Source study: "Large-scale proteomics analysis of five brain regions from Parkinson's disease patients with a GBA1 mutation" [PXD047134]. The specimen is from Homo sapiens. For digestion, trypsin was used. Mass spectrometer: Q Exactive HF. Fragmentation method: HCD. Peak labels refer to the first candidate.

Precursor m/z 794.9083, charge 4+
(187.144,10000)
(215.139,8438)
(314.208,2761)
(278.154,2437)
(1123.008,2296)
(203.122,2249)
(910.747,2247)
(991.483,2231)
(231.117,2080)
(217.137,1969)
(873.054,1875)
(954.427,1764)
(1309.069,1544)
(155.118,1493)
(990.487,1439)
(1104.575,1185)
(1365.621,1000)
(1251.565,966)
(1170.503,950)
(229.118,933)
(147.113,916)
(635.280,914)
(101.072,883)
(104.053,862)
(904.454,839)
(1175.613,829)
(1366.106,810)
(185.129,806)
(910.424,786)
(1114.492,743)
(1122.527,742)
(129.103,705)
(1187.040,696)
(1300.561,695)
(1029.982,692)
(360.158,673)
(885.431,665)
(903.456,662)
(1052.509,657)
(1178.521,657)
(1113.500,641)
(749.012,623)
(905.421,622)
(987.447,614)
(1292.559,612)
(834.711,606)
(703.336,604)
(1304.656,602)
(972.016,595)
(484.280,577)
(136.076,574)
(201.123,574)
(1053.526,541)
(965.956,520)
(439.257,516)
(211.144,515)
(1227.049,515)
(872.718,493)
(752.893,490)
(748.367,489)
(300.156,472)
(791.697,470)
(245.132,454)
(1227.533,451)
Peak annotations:
* 1052.509 = y9
* 752.893 = y13(2+)
* 972.016 = y17(2+)
* 101.072 = Imm-Q
* 136.076 = Imm-Y
First choice: YASIC[Carbamidomethyl]QQNGIVPIVEPEILPDGDHDLKR 60% / other 40%
Measured neutral mass: 3175.604 Da
Probably co-isolated: LAVEALSSLDGDLAGR [z=2] - b2 185.129, b5 484.280, y7 703.336, y9 903.456, y10 990.487